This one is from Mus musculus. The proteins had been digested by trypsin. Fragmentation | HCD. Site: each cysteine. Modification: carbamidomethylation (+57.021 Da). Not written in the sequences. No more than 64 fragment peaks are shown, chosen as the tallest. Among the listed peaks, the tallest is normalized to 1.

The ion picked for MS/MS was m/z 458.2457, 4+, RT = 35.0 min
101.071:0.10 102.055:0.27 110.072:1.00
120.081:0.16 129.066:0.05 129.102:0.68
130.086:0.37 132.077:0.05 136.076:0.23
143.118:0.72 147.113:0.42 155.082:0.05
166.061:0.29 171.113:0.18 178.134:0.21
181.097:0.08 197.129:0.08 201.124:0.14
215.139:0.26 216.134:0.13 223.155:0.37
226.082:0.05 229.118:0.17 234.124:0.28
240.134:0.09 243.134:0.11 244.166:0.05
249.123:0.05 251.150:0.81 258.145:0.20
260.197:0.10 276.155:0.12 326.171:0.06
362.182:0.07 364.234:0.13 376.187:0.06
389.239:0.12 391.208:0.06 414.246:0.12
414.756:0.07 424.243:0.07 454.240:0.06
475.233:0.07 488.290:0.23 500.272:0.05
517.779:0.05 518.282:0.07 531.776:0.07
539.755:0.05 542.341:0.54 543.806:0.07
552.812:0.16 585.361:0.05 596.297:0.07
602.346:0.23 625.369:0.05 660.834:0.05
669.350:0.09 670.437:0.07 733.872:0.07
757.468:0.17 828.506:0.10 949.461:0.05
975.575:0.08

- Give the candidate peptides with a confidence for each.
  1. LHLEGQQVRNHELEK (99%)

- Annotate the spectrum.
  101.07 [imm. Q]; 102.06 [imm. E]; 110.07 [imm. H]; 129.10 [y1-H2O]; 130.09 [y1-NH3]; 147.11 [y1]; 223.16 [a2]; 251.15 [b2]; 258.15 [y2-H2O]; 276.16 [y2]; 364.23 [b3]; 376.19 [y6-H2O 2+]; 389.24 [y3]; 454.24 [y7-H2O 2+]; 500.27 [y4-H2O]; 518.28 [y4]; 660.83 [y11-NH3 2+]; 669.35 [y11 2+]; 733.87 [y12 2+]
Probably mixed in: GIVEFASKPAARK, charge 3, m/z 458.60; its peaks: 171.11 [b2]; 542.34 [y5]; 670.44 [y6]; 757.47 [y7]; 828.51 [y8]; 975.58 [y9]